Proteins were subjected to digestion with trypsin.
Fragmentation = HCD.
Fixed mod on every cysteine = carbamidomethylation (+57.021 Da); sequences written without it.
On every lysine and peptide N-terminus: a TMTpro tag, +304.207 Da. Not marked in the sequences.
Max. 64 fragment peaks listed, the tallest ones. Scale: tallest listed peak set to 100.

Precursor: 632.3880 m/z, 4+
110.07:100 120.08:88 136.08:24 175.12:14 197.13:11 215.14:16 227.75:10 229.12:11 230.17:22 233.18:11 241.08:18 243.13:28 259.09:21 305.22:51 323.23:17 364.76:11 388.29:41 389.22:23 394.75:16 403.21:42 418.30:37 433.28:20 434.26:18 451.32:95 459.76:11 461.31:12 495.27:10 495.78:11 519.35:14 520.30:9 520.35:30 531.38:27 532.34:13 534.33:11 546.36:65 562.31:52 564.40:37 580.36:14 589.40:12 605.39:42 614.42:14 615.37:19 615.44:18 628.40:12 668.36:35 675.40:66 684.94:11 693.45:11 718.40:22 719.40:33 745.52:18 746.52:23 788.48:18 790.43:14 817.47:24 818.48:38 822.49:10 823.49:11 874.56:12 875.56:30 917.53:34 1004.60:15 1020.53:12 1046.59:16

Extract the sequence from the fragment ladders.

Since the precursor at m/z 632.3880 has charge 4+, its neutral mass is 2525.523 Da.

y series from the C-terminal end, starting value H2O + H+ (19.018):
y1 451.32: +432.30 = K(+304.21)
y2 564.40: +113.08 = L/I
y3 693.45: +129.05 = E
y4 822.49: +129.04 = E
Between the last y ion and the whole peptide (MH+): 1704.04 = residues not identified by this step

b ions, from the N-terminus, starting at a proton (1.007):
b1 434.26: +433.25 = E with the terminal +304.21
b2 562.31: +128.05 = Q
b3 675.40: +113.09 = L/I
b4 788.48: +113.08 = L/I
b5 917.53: +129.05 = E

b 917.53 plus y 822.49 differs from the neutral mass plus two protons by 787.52 = residues not identified by this step

From these steps alone: EQLLE<gap 787.52>EELK. Leu and Ile weigh the same, so both are written L.

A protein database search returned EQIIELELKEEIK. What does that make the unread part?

LELK[TMTpro] accounts for the 787.52 gap (calc. 787.513).
Its calculated mass is 2525.514 Da, and the precursor gives 2525.523.

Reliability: very strong, 99%
Ion assignments: 305.22 intact tag; 434.26 b1; 451.32 y1; 534.33 a2; 562.31 b2; 564.40 y2; 580.36 y9^3; 675.40 b3; 693.45 y3; 788.48 b4; 822.49 y4; 917.53 b5